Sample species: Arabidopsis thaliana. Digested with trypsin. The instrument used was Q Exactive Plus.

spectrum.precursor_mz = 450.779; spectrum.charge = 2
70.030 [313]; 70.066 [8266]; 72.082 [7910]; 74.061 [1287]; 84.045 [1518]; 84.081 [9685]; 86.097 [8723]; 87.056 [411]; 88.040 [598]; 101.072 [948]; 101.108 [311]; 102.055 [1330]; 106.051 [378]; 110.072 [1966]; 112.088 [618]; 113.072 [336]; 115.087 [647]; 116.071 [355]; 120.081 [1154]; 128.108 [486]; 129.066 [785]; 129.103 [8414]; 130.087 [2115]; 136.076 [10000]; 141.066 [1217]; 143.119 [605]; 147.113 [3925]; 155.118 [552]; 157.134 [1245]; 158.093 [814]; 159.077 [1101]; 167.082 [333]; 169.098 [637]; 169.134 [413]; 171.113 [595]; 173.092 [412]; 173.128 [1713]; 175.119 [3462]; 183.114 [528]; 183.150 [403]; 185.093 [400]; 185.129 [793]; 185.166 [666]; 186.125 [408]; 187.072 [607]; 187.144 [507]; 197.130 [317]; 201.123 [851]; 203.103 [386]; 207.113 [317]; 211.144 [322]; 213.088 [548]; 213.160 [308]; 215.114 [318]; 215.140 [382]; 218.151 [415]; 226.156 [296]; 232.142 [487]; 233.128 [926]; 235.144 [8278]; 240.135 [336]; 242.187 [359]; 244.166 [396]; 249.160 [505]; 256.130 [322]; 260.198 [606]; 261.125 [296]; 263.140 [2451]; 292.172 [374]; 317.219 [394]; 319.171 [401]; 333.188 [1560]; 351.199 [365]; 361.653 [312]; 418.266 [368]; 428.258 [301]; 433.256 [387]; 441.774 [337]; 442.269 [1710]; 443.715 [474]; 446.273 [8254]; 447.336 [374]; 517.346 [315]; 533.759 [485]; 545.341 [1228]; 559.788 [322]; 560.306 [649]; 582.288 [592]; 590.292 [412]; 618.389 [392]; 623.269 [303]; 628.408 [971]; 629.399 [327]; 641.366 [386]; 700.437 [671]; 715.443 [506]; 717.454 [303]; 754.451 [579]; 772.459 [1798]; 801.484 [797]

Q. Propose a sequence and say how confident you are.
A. KGSPISALK
Certainty: near certain
Competing matches: n/a

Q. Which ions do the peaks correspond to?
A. 84.081 = imm(K-NH3), 86.097 = imm(L/I), 129.103 = y1-H2O+, 70.066 = imm(P), 147.113 = y1+, 130.087 = y1-NH3+, 772.459 = y8+, 442.269 = parent-NH3++, 628.408 = y6+, 201.123 = y4-NH3++, 169.098 = b2-NH3+, 260.198 = y2+, 754.451 = b8+, 715.443 = y7+, 186.125 = b2+, 641.366 = b7+, 418.266 = y4+, 242.187 = y2-H2O+, 441.774 = parent-H2O++, 256.130 = b3-NH3+, 101.108 = a1+

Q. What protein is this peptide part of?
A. Probable eukaryotic translation initiation factor 5-2 (At1g77840, Q9S825), residues 297 to 305; number of other genes with the same peptide: 1.

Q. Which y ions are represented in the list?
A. y1, y2, y4, y6, y7 and y8.

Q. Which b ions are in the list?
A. b2, b7 and b8.

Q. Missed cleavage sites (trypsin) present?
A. n = 1; after K1.